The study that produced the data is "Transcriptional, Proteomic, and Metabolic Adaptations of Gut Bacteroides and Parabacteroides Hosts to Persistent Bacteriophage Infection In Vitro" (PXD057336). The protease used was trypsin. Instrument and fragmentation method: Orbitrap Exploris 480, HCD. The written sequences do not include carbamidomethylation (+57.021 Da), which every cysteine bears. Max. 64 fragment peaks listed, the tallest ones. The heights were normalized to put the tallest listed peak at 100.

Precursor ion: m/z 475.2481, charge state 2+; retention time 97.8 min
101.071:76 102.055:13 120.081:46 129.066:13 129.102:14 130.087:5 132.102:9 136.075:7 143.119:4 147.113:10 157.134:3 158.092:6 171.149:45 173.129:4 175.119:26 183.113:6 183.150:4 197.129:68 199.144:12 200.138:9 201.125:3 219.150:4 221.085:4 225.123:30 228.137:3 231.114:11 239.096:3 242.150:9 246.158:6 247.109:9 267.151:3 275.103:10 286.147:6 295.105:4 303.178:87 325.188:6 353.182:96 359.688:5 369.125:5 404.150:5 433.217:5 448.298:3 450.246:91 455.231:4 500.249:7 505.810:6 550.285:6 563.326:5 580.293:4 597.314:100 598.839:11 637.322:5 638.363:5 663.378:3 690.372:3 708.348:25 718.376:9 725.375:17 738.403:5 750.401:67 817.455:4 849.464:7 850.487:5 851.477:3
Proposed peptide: [Gln->pyro-Glu]-QIQFFGAR (very strong, 99%)
Mods: cyclisation to pyroglutamate on the N-terminus; Elemental formula: C45H64N12O11; Calculated mass: 948.4818 Da; Precursor mass error: -0.1 ppm; Cleavages seen: 6 of 7; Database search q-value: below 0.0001
Annotation: 101.071 is immonium Q, 120.081 is immonium F, 129.066 is GA internal, 158.092 is y1-NH3, 175.119 is y1, 197.129 is a2, 225.123 is b2, 242.150 is IQ internal, 246.158 is y2, 303.178 is y3, 325.188 is a3, 353.182 is b3, 433.217 is y4-NH3, 450.246 is y4, 500.249 is b4, 580.293 is y5-NH3, 597.314 is y5, 708.348 is y6-NH3, 725.375 is y6